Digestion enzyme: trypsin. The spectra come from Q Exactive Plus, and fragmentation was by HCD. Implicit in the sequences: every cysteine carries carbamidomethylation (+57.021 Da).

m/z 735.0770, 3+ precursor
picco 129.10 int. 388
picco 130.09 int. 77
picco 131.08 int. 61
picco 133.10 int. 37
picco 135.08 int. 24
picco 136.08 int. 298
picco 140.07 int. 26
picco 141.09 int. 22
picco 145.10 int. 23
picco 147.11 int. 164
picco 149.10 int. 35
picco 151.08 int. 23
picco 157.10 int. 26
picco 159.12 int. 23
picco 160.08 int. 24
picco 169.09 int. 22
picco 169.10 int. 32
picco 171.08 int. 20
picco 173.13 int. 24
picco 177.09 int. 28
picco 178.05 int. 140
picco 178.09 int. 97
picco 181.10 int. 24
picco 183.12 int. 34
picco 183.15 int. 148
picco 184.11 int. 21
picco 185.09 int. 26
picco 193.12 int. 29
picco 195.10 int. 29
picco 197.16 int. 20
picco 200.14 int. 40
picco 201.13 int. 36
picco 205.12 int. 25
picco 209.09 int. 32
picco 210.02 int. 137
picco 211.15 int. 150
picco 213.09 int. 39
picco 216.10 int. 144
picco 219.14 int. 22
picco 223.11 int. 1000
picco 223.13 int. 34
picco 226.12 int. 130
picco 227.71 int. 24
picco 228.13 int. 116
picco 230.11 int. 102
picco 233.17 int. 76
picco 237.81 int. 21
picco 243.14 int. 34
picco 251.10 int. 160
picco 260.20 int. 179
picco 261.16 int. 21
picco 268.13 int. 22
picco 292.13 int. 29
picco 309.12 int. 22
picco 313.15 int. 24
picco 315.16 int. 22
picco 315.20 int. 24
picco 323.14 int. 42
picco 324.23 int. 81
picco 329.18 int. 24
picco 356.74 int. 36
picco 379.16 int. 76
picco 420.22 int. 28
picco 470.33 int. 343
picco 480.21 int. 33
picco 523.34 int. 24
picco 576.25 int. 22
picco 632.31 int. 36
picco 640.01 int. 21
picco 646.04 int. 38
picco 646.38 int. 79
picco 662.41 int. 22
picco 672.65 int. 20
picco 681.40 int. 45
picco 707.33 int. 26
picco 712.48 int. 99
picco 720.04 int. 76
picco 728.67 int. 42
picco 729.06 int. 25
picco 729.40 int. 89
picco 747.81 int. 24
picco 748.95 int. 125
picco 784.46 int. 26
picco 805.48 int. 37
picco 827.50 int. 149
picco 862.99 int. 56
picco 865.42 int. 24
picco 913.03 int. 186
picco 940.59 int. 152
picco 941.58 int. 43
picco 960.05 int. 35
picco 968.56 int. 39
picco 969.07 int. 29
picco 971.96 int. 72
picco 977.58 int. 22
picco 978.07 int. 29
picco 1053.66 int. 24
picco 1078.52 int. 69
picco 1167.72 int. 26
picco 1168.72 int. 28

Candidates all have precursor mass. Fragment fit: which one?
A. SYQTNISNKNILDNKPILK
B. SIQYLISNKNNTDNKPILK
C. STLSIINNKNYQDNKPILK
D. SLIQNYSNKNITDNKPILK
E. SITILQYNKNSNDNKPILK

It is A, SYQTNISNKNILDNKPILK. Matched b and y ions per candidate: 17 for A, 8 for B, 7 for C, 7 for D and 7 for E.

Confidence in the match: confident
What each peak is: [(129.10, "y1-H2O"), (130.09, "y1-NH3"), (136.08, "imm Y"), (147.11, "y1"), (183.15, "internal PI-CO"), (200.14, "internal NI-CO"), (201.13, "internal IS"), (211.15, "internal PI"), (216.10, "internal TN"), (223.11, "a2"), (228.13, "internal NI"), (230.11, "internal QT"), (251.10, "b2"), (260.20, "y2"), (292.13, "internal YQ"), (324.23, "internal PIL"), (356.74, "y6 2+"), (379.16, "b3"), (470.33, "y4"), (480.21, "b4"), (576.25, "b5-H2O"), (632.31, "b11 2+"), (707.33, "b6"), (712.48, "y6"), (729.06, "parent-H2O 3+"), (729.40, "parent-NH3 3+"), (748.95, "y13 2+"), (805.48, "y14 2+"), (827.50, "y7"), (913.03, "y16 2+"), (940.59, "y8"), (968.56, "y17-NH3 2+"), (1053.66, "y9"), (1167.72, "y10"), (1168.72, "y10 iso1")]